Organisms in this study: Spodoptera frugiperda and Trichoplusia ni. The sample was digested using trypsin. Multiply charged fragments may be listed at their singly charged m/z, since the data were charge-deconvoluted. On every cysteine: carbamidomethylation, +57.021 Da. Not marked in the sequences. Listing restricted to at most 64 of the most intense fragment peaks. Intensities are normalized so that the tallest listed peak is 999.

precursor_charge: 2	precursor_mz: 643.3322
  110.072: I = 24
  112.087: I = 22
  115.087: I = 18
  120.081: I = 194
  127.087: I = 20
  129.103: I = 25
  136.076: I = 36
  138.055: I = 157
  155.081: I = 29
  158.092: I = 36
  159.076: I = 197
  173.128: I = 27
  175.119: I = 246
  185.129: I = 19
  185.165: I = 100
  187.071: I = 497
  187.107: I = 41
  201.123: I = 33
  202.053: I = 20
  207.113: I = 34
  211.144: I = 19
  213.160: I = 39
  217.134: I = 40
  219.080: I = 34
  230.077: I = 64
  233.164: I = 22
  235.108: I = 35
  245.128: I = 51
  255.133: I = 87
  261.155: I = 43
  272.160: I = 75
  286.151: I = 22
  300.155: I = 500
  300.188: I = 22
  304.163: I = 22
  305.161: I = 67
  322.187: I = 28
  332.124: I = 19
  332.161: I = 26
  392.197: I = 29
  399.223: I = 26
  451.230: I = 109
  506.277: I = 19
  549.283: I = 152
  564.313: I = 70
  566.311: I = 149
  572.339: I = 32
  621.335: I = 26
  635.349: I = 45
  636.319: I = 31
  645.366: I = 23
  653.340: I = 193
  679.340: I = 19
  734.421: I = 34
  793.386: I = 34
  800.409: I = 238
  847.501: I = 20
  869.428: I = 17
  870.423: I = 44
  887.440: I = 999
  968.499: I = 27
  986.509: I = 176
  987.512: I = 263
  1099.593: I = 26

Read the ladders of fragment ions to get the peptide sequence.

Precursor (2+) at m/z 643.3322: neutral mass 1284.650 Da.

y series from the C-terminal end, starting value H2O + H+ (19.018):
y1 175.119: +156.101 = R
y2 322.187: +147.068 = F
y4 566.311: +244.124 = a gap, perhaps F + P, or L/I + M
y5 653.340: +87.029 = S
y6 800.409: +147.069 = F
y7 887.440: +87.031 = S
y8 986.509: +99.069 = V
y9 1099.593: +113.084 = L/I
Step from the final y ion to the whole peptide (MH+): 186.06 = a gap, perhaps W, or A + D, or E + G

The b series is read from the N-terminus and starts from a proton (1.007):
b? 187.071: +186.064 = a gap, perhaps W, or A + D, or E + G
b? 300.155: +113.084 = L/I
b? 399.223: +99.068 = V

Putting the steps together: [186.064 Da]LVSFS[244.124 Da]FR. This is not a full sequence. I and L are not distinguished.

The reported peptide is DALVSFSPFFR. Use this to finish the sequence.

DA weighs 186.064, for the gap of 186.064.
PF weighs 244.121, for the gap of 244.124.
The peptide's calculated mass is 1284.650 Da.

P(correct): 0.99
Matched peaks: [(175.119, "y1"), (322.187, "y2"), (566.311, "y4"), (653.340, "y5"), (800.409, "y6"), (887.440, "y7"), (986.509, "y8"), (1099.593, "y9"), (187.071, "b2"), (300.155, "b3"), (399.223, "b4"), (158.092, "y1-NH3"), (305.161, "y2-NH3"), (549.283, "y4-NH3"), (636.319, "y5-NH3"), (392.197, "y6-NH3²⁺"), (869.428, "y7-H2O"), (968.499, "y8-H2O"), (159.076, "a2"), (272.160, "a3"), (185.129, "AL internal"), (185.165, "LV-CO internal"), (187.107, "VS internal"), (207.113, "SF-CO internal"), (213.160, "LV internal"), (217.134, "PF-CO internal"), (235.108, "SF internal"), (245.128, "PF internal"), (332.161, "FSP internal"), (112.087, "imm(R-NH3)"), (120.081, "imm(F)")]